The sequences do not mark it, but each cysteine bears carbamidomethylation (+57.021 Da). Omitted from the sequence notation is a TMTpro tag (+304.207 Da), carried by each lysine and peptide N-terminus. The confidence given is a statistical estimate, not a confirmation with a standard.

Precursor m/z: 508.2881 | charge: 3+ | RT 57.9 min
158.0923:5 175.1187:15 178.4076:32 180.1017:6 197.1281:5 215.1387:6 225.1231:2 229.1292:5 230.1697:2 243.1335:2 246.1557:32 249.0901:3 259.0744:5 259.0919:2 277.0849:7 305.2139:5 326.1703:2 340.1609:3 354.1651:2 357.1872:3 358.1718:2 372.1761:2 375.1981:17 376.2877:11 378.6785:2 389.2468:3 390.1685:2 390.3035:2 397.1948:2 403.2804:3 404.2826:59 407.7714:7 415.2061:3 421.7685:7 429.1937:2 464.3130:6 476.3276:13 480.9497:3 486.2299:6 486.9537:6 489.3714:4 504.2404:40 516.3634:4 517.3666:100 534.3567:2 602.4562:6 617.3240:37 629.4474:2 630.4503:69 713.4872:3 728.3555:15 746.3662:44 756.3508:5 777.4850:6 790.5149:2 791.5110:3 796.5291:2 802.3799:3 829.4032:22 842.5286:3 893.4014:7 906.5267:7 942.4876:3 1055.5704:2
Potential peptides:
- VLLM[+15.9949]ELEEAR (prob. 99%)
Mods: oxidation on M4 | Mass error: +1.8 ppm | Matched intensity: 82% | Backbone bonds with an ion: 9 of 9 | Residues whose order the peaks leave open: none
Interpreted peaks: b2 at 517.37 | b3 at 630.45 | b1 at 404.28 | y6 at 746.37 | y4 at 504.24 | y5 at 617.32 | y2 at 246.16 | y7-CH4SO at 829.40 | y3 at 375.20 | y1 at 175.12 | y6-H2O at 728.36 | a1 at 376.29 | y7 at 893.40 | b5 at 906.53 | M[+15.9949]E internal at 277.08 | a3 at 602.46 | y4-H2O at 486.23 | EL-CO internal at 215.14 | parent-CH4SO^3 at 486.95 | b4 at 777.49 | M[+15.9949]E-H2O internal at 259.07 | cleaved tag at 305.21 | y1-NH3 at 158.09 | y2-NH3 at 229.13 | a2 at 489.37 | y8-CH4SO at 942.49 | y3-H2O at 357.19 | M[+15.9949]E-CO internal at 249.09 | b4-CH4SO at 713.49 | b5-CH4SO at 842.53 | LM[+15.9949]E internal at 390.17 | ELE internal at 372.18 | EE internal at 259.09 | y9-CH4SO at 1055.57 | EL internal at 243.13 | EL-H2O internal at 225.12 | y3-NH3 at 358.17 | ELE-H2O internal at 354.17

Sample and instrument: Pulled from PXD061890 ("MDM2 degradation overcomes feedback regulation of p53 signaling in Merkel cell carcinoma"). The sample comes from Homo sapiens. The proteins were cleaved with trypsin. Instrument: Orbitrap Fusion Lumos; fragmentation: HCD.